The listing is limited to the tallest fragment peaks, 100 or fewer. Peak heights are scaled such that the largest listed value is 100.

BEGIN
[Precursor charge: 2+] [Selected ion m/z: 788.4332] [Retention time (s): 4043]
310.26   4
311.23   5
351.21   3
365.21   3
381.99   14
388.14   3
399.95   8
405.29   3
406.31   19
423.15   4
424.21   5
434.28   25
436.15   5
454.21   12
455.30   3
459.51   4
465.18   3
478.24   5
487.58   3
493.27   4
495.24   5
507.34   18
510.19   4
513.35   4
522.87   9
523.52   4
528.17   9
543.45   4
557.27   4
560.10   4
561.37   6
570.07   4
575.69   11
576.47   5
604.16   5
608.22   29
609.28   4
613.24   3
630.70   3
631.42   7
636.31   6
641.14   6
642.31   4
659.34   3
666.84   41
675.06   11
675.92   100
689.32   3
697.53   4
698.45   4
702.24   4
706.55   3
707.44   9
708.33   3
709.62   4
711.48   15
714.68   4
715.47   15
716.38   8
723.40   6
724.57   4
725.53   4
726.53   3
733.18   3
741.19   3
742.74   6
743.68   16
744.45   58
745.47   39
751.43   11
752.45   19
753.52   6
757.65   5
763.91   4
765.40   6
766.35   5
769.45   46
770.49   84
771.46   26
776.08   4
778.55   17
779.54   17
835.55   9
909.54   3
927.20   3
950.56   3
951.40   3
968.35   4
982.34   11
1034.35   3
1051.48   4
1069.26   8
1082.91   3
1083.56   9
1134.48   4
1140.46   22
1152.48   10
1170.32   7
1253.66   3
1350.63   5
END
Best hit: GPAPLGTFQVTTPQR[Label:13C(6)]
Confidence in the match: almost certain, 99%
Competing matches: none found
Elemental formula: C64[13C]6H112N20O21; Precursor mass error: +0.4 ppm; Intensity explained: 35%; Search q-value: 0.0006; From protein: Delta(14)-sterol reductase LBR (Lbr, Q3U9G9); Protein positions: 201-215; Species: Mus musculus; Residues the ladder does not order: G1-P2, P13-R15
Peak assignments:
- 388.14: y3-H2O
- 406.31: y3
- 436.15: b5
- 465.18: a6
- 493.27: b6
- 507.34: y4
- 608.22: y5
- 609.28: y5 iso1
- 666.84: y12-H2O++
- 675.92: y12++
- 689.32: y6-H2O
- 707.44: y6
- 708.33: y6 iso1
- 711.48: y13++
- 723.40: b8-H2O
- 741.19: b8
- 779.54: prec-H2O++
- 835.55: y7
- 951.40: b10-NH3
- 968.35: b10
- 982.34: y8
- 1051.48: b11-H2O
- 1083.56: y9
- 1140.46: y10
- 1152.48: b12-H2O
- 1253.66: y11
- 1350.63: y12

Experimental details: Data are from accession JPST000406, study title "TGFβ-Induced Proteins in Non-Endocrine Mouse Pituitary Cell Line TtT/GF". The sample analysed here came from Mus musculus. The sample: strain: TtT/GF; material: cultured cells; silac mix: vehicle (light) and TGFβ (heavy); fraction: fraction 23. Cleaved with trypsin. The data come from LTQ Orbitrap. Fragment masses are of low resolution, good to about 0.5 m/z.